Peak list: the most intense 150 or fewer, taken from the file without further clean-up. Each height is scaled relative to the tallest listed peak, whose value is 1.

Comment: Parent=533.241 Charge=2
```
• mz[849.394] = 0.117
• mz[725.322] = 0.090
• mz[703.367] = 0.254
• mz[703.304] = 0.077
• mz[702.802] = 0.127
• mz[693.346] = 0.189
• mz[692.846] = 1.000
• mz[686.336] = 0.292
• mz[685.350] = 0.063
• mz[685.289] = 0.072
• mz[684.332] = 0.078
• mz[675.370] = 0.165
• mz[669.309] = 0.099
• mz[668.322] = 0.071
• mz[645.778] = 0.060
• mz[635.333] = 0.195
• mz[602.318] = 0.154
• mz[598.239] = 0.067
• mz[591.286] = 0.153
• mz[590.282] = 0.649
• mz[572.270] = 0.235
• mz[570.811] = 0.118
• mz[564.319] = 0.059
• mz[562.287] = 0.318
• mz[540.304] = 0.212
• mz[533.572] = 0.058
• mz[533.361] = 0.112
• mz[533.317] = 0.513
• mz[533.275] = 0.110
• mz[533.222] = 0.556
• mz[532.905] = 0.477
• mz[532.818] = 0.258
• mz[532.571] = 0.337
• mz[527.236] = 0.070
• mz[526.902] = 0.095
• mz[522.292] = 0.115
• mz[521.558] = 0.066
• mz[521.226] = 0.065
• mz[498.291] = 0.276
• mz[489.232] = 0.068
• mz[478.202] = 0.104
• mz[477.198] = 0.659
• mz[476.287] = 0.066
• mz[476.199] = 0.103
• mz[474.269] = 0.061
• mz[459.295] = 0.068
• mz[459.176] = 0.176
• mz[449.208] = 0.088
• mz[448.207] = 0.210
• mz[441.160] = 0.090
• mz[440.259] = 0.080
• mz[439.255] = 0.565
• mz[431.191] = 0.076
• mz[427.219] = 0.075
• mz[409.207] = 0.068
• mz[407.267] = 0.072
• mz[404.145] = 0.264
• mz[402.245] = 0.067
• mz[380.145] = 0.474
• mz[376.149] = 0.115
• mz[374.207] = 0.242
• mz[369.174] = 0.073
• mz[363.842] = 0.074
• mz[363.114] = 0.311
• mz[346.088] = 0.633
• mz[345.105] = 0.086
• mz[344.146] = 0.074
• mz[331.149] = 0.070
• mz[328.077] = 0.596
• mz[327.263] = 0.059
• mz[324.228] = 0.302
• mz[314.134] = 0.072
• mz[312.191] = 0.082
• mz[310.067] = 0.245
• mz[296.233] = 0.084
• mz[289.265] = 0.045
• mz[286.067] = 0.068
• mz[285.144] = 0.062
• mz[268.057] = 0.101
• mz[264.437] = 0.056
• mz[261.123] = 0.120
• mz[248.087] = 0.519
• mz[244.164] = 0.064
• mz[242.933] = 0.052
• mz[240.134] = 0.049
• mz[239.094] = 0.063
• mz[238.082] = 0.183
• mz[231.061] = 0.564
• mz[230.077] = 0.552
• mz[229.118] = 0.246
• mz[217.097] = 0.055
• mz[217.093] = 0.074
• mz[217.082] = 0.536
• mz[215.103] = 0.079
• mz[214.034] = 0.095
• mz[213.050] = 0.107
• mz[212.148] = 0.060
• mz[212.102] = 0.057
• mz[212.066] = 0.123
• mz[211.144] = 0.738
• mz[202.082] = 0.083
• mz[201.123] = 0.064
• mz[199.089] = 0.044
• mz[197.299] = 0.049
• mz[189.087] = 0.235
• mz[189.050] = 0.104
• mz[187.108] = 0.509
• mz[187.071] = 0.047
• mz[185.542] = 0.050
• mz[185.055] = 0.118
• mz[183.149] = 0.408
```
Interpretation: TDYPLIDND - very high
Mods: none
Formula: C46H68N10O19
Theoretical neutral mass: 1064.4662 Da
Explained intensity: 42%
Neutral mass: 1064.467 Da
Stretches of unproven order: T1-D2, N8-D9
Marked peaks:
248.087 → y2
363.114 → y3
476.199 → y4
686.336 → y6
849.394 → y7
217.082 → b2
380.145 → b3
477.198 → b4
590.282 → b5
703.367 → b6
230.077 → y2-18
231.061 → y2-17
345.105 → y3-18
346.088 → y3-17
459.176 → y4-17
668.322 → y6-18
669.309 → y6-17
572.270 → b5-18
685.350 → b6-18
189.087 → a2
562.287 → a5
675.370 → a6
324.228 → internal-PLI
374.207 → internal-YPL
376.149 → internal-DYP
439.255 → internal-PLID
489.232 → internal-DYPL
440.259 → internal-PLID M+1
478.202 → b4 M+1
591.286 → b5 M+1

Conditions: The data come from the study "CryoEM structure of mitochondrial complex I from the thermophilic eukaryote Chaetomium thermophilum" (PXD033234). Sample: Thermochaetoides thermophila. Conditions of this sample: material: purified mitochondrial complex I. Proteins were digested with trypsin. Fragment spectra were generated by HCD and measured on Orbitrap Fusion Lumos.